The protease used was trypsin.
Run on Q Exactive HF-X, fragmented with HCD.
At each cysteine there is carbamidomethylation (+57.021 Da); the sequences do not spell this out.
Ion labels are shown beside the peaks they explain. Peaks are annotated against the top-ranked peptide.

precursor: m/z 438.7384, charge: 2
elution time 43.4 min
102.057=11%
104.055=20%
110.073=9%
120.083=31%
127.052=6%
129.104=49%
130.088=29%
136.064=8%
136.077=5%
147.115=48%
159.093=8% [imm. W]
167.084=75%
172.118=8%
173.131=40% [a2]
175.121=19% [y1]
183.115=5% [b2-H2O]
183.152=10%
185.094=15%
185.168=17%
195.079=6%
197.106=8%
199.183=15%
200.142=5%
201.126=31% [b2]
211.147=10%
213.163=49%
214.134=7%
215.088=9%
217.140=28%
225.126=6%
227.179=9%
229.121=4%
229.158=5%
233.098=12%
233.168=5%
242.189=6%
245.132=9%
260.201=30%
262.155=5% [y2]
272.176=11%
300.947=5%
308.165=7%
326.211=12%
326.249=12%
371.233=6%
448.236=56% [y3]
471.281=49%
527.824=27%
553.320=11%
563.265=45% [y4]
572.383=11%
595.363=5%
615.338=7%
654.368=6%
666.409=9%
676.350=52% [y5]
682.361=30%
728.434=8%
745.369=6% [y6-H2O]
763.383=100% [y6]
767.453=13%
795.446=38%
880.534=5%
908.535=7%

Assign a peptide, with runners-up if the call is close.
1) ISIDWSR [very high]

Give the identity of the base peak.
m/z 763.383 = y6; the last 6 residues (SIDWSR), charge 1+.

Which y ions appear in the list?
y1, y2, y3, y4, y5 and y6.